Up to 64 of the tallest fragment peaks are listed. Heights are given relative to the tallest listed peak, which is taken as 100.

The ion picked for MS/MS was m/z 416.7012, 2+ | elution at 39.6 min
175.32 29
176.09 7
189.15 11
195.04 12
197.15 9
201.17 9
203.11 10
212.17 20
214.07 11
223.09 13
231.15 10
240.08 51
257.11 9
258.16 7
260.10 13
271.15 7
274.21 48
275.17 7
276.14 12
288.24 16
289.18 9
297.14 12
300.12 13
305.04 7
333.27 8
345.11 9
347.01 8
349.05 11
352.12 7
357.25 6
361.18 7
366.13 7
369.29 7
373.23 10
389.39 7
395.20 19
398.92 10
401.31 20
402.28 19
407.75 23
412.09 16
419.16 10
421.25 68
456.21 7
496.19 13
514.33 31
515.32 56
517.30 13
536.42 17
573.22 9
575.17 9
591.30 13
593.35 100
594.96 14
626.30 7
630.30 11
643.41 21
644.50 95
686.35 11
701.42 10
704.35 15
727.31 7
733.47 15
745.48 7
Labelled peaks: y2 +VR at 274.21, y3 +F at 421.25, y4 +D at 536.42, y5 +G at 593.35, y6++ +Q at 361.18, b2 +[Gln->pyro-Glu]-QQ at 240.08, b3 +G at 297.14, b4 +D at 412.09, y6-NH3 at 704.35, b2-NH3 at 223.09, a2 at 212.17, p-H2O++ at 407.75
Candidate: [Gln->pyro-Glu]-QQGDFVR
Estimated confidence: firm, 99%
Elemental formula: C36H53N11O12
Theoretical neutral mass: 831.3875 Da
Precursor mass error: +0.4 ppm
Explained intensity: 35%
Bond coverage: 5 of 6
Neutral mass: 831.388 Da

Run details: Derived from Mus musculus. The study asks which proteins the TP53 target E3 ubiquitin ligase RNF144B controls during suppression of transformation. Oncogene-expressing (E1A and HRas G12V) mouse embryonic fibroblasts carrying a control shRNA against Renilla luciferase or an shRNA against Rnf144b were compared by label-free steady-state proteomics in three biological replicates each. Proteins were cut into peptides with trypsin. Instrument: Orbitrap Eclipse, HCD. Fragments were measured at unit resolution, so match them within 0.5 m/z.